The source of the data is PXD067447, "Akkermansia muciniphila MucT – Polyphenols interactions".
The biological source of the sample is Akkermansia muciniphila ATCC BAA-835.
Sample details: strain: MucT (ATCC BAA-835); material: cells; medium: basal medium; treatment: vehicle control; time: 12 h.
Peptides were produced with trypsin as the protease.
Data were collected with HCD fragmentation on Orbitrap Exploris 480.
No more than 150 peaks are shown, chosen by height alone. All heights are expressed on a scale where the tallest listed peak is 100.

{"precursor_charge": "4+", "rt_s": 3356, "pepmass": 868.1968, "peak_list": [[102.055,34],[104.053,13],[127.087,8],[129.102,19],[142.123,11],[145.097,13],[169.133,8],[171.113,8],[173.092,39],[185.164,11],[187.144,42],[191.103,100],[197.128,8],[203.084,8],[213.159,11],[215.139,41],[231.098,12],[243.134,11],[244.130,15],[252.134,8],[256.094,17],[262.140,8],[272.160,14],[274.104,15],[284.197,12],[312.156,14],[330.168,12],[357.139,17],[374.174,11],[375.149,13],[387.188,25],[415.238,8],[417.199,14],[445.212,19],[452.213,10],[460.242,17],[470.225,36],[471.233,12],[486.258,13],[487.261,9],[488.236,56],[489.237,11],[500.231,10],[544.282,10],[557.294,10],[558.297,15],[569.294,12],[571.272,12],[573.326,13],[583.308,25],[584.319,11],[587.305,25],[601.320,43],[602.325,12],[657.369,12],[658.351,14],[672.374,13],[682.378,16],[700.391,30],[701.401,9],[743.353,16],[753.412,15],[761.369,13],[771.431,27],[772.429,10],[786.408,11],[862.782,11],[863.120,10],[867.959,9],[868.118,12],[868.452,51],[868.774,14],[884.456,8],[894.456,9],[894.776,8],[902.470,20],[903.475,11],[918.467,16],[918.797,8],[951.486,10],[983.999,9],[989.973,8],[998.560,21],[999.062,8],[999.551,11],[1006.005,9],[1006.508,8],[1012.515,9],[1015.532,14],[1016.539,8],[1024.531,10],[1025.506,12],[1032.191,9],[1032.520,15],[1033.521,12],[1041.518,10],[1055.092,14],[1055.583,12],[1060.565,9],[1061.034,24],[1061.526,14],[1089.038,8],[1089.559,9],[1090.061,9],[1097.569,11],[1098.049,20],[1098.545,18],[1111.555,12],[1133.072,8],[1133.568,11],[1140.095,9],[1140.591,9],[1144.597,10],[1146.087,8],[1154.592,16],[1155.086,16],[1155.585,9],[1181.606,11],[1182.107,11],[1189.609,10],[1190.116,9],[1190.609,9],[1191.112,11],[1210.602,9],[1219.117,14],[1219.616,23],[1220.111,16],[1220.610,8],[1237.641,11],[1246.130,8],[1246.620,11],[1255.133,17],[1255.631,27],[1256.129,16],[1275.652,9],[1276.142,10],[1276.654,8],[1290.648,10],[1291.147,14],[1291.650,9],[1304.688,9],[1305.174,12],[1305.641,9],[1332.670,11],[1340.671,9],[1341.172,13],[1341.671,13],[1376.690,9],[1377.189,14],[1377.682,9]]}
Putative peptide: LTDSALVAMIEIIDLPREAAEKEEAPATTEATA
Match confidence: fairly high, 90%
Modified residues: none
Molecular formula: C149H249N37O55S
Precursor error: +1.0 ppm
Matched intensity: 54%
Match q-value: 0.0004
Source protein: Large ribosomal subunit protein bL17 (rplQ, B2UL54)
Measured neutral mass: 3468.758 Da
Labelled peaks: 102.055 (Imm-E); 104.053 (Imm-M); 171.113 (internal-VA); 173.092 (y2-H2O); 185.164 (internal-LV-CO); 187.144 (a2); 191.103 (y2); 197.128 (b2-H2O); 203.084 (internal-AM); 213.159 (internal-LV); 215.139 (b2); 231.098 (internal-TE); 243.134 (internal-IE); 244.130 (y3-H2O); 256.094 (internal-DSA-H2O); 262.140 (y3); 272.160 (internal-SAL); 274.104 (internal-DSA); 284.197 (internal-ALV); 312.156 (b3-H2O); 330.168 (b3); 374.174 (internal-MIE); 375.149 (internal-TDSA); 387.188 (internal-EKE); 415.238 (internal-LVAM); 417.199 (b4); 445.212 (internal-AMIE); 460.242 (a5); 470.225 (b5-H2O); 471.233 (b5-H2O M+1); 487.261 (internal-MIEI); 488.236 (b5); 489.237 (b5 M+1); 571.272 (internal-PATTEA); 573.326 (a6); 583.308 (b6-H2O); 601.320 (b6); 602.325 (b6 M+1); 682.378 (b7-H2O); 700.391 (b7); 701.401 (b7 M+1); 743.353 (y8-H2O); 753.412 (b8-H2O); 761.369 (y8); 771.431 (b8); 772.429 (b8 M+1); 884.456 (b9-H2O); 902.470 (b9); 903.475 (b9 M+1); 983.999 (y19-H2O 2+); 1098.049 (y21-H2O 2+); 1098.545 (y21-H2O 2+ M+1); 1144.597 (b11); 1154.592 (y22-H2O 2+); 1155.086 (y22-H2O 2+ M+1); 1155.585 (y22-H2O 2+ M+2); 1219.117 (y23-H2O 2+); 1219.616 (y23-H2O 2+ M+1); 1220.111 (y23-H2O 2+ M+2); 1220.610 (y23-H2O 2+ M+3); 1275.652 (y24-H2O 2+); 1276.142 (y24-H2O 2+ M+1); 1276.654 (y24-H2O 2+ M+2); 1376.690 (y26-H2O 2+); 1377.189 (y26-H2O 2+ M+1); 1377.682 (y26-H2O 2+ M+2)